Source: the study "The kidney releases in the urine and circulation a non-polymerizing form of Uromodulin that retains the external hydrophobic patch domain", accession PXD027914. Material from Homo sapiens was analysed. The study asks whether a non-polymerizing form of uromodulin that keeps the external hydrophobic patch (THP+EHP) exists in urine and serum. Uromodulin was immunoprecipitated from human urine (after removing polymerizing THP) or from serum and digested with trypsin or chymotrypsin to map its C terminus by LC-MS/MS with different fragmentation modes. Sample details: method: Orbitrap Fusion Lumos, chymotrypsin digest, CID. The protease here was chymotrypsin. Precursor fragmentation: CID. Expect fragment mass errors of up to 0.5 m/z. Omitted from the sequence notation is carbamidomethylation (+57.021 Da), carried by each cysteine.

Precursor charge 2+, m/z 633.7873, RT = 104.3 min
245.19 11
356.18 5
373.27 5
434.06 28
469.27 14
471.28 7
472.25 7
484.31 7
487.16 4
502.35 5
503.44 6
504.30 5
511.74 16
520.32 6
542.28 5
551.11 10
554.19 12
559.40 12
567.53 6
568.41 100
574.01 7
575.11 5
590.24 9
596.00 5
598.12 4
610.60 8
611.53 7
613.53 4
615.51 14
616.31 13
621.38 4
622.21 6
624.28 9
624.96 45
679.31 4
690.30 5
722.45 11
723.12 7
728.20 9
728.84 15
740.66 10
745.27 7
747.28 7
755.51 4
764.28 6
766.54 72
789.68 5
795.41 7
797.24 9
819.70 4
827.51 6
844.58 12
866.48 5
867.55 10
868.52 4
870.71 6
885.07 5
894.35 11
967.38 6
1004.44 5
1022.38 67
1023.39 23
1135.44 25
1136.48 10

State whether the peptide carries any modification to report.
Nope.

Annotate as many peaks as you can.
245.19,y2
373.27,y3
520.32,y4
795.41,y6
967.38,y8
472.25,b5
747.28,b7
894.35,b8
1022.38,b9
1135.44,b10
356.18,y3-NH3
502.35,y4-H2O
1004.44,b9-H2O
624.96,p-H2O++
1023.39,b9 M+1
1136.48,b10 M+1

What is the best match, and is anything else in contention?
AVEGDCDFQLL (confident, 99%)

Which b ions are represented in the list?
b5, b7, b8, b9 and b10.